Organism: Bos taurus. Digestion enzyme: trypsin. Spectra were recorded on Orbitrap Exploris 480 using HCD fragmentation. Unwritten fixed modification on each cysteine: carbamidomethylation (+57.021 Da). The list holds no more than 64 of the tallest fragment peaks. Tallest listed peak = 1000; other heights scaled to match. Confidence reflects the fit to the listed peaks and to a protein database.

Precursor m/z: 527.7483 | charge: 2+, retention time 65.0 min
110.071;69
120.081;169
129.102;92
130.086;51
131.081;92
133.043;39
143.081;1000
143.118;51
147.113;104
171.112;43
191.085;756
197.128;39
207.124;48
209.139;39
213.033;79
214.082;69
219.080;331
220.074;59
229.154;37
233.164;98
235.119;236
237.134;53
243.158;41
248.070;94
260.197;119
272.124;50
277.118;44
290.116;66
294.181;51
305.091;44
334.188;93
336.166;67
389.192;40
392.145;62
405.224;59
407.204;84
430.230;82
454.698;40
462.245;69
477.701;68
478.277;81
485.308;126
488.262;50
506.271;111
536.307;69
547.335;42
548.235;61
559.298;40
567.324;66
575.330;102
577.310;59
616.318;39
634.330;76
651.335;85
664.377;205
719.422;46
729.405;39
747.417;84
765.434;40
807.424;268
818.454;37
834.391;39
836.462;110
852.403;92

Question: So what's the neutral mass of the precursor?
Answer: The expression (m/z − 1.00728) × 2 evaluates to 1053.482 Da.

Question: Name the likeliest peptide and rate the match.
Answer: SCGVDFEIK
Reliability: confident, 99%
Also possible: none

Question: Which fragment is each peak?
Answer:
  807.424 y(7)
  120.081 imm. F
  260.197 y(2)
  147.113 y(1)
  248.070 b(2)
  129.102 y(1)-18
  651.335 y(5)
  536.307 y(4)
  220.074 a(2)
  130.086 y(1)-17
  305.091 b(3)
  133.043 imm. C(cam)